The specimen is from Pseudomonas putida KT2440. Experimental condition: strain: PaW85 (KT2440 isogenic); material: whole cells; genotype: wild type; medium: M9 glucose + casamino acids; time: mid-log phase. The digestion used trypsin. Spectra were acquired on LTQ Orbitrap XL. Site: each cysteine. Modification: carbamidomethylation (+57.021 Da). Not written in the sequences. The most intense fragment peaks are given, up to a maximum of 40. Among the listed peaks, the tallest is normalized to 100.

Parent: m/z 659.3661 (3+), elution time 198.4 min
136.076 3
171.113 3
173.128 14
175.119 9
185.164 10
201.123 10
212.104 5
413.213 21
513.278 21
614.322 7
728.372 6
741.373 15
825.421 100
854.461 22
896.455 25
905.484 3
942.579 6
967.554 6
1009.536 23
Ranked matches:
  IADEALQLLLAPNTPSGPR [0.65]
  VAEEALQLLLAPNTPSGPR [0.25]
Precursor neutral mass: 1975.076 Da
Identified fragments, taking the likeliest candidate:
136.076 3 ?
171.113 3 ?
173.128 14 ?
175.119 9 y1
185.164 10 ?
201.123 10 ?
212.104 5 int. PN
413.213 21 y8 2+
513.278 21 y5
614.322 7 y6
728.372 6 y7
741.373 15 b7
825.421 100 y8
854.461 22 b8
896.455 25 y9
905.484 3 ?
942.579 6 ?
967.554 6 b9
1009.536 23 y10